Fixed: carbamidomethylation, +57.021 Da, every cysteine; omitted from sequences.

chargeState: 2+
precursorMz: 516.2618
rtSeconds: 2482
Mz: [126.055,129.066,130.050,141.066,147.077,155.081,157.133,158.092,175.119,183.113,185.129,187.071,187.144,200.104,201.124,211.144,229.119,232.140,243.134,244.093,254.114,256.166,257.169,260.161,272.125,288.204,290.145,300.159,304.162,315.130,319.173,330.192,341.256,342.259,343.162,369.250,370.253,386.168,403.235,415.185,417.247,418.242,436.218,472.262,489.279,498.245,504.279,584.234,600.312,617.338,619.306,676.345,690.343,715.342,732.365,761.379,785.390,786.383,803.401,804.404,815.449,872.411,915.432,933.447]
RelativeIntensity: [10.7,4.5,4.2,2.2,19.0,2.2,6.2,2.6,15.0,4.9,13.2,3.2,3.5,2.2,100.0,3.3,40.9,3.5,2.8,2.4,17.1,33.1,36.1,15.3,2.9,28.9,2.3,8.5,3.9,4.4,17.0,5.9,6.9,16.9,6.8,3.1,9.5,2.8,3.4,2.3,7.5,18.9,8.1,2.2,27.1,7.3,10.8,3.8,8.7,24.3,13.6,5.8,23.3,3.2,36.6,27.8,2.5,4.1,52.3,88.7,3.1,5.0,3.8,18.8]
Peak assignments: 175.119 -> y1, 232.140 -> y2, 319.173 -> y3, 418.242 -> y4, 489.279 -> y5, 617.338 -> y6, 732.365 -> y7, 803.401 -> y8, 229.119 -> b2, 300.159 -> b3, 415.185 -> b4, 158.092 -> y1-NH3, 600.312 -> y6-NH3, 715.342 -> y7-NH3, 785.390 -> y8-H2O, 786.383 -> y8-NH3, 201.124 -> a2, 157.133 -> int LA-CO, 185.129 -> int LA, 187.071 -> int AD, 200.104 -> int QA, 244.093 -> int DQ, 315.130 -> int ADQ, 386.168 -> int ADQA
Match: DLADQAVSGR (near certain)
Modified residues: none | Chemical formula: C41H70N14O17 | Monoisotopic mass: 1030.5043 Da | Precursor error: +4.6 ppm | Backbone bonds with an ion: 8 of 9 | Taxon: Mycobacterium tuberculosis | Order taken from the database: D1-L2

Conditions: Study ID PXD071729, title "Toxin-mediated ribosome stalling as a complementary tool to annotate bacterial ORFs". In terms of species, the sample is from Mycobacterium tuberculosis H37Rv. Protease: trypsin. Source instrument: Orbitrap Eclipse.